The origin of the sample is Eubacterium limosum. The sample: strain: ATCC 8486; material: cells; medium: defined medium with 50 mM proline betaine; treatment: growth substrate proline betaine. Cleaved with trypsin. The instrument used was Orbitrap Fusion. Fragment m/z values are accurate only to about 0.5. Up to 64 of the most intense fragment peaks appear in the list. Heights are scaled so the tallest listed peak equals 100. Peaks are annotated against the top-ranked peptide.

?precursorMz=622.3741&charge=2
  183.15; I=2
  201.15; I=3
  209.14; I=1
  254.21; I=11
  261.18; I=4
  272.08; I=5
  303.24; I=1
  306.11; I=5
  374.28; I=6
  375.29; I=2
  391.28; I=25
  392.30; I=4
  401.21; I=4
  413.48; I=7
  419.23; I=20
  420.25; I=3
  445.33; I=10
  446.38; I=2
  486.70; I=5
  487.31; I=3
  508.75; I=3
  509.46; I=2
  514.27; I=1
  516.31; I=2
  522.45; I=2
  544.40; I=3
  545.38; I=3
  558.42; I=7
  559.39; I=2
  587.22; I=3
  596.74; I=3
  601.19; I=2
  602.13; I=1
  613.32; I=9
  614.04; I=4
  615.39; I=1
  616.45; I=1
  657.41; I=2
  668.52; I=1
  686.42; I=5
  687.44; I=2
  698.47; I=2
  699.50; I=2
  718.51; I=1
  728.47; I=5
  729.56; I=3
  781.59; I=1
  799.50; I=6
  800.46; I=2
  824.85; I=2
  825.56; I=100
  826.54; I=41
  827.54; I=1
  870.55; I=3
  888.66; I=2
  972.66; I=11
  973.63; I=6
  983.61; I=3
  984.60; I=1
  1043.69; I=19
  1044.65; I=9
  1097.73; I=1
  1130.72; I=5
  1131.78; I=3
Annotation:
  201.15 b_2
  254.21 b_3-H2O
  261.18 y_2
  272.08 b_3
  374.28 y_3
  375.29 y_3 iso1
  391.28 a_4
  401.21 b_4-H2O
  413.48 y_8++
  419.23 b_4
  420.25 b_4 iso1
  445.33 y_4
  446.38 y_4 iso1
  522.45 y_10++
  558.42 y_5
  587.22 b_6
  613.32 precursor-H2O++
  686.42 b_7
  687.44 b_7 iso1
  728.47 y_7
  799.50 b_8
  800.46 b_8 iso1
  825.56 y_8
  826.54 y_8 iso1
  870.55 b_9
  972.66 y_9
  973.63 y_9 iso1
  983.61 b_10
  984.60 b_10 iso1
  1043.69 y_10
  1044.65 y_10 iso1
  1130.72 y_11
  1131.78 y_11 iso1
Interpretation: ISAFPAVLAINK, 99%
Modifications: none
Mass error: +0.0 ppm
Explained intensity: 83%
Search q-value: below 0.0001
Neutral mass: 1242.734 Da
Order taken from the database: N11-K12